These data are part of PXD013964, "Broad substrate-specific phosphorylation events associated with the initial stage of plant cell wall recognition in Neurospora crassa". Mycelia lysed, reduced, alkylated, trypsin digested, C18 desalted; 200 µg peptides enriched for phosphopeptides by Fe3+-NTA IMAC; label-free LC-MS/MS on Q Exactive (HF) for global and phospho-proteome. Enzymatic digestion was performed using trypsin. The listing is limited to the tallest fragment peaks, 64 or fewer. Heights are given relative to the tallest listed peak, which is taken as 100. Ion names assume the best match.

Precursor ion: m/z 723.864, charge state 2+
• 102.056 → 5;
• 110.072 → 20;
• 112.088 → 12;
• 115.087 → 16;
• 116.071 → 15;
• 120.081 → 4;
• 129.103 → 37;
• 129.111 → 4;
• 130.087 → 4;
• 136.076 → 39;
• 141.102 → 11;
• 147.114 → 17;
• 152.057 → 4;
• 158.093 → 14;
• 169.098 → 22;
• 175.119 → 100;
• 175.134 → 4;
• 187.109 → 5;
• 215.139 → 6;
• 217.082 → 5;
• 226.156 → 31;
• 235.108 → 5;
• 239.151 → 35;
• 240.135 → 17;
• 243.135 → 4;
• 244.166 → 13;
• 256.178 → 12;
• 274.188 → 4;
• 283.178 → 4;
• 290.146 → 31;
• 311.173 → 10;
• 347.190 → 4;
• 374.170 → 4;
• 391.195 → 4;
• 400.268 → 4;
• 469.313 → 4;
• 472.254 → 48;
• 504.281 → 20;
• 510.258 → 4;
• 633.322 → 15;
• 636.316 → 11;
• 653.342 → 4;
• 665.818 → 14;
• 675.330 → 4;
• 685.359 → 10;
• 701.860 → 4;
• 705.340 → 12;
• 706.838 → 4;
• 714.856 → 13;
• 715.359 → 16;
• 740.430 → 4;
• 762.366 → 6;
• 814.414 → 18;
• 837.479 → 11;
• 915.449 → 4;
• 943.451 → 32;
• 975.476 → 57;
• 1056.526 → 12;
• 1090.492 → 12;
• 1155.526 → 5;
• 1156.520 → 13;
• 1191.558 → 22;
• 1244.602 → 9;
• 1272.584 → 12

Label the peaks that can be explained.
y1	175.119
y3	391.195
y4	504.281
y5	633.322
y6	762.366
y9	975.476
y10	1090.492
y11	1191.558
b2	256.178
b4	472.254
b7	685.359
b8	814.414
b9	943.451
b10	1056.526
y1-NH3	158.093
y3-NH3	374.170
y12-NH3 2+	665.818
b2-NH3	239.151
precursor-H2O 2+	714.856
precursor-NH3 2+	715.359
int EI-CO	215.139
int TD	217.082
int EI	243.135
E immonium	102.056
R-NH3 immonium	112.088

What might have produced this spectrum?
VRTDGGVEEISER
Estimated confidence: 99%

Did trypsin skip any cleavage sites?
1 altogether: after R2.

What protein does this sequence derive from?
Ribosome biogenesis protein RLP24 (NCU05235, Q7S8U9), residues 185 to 197.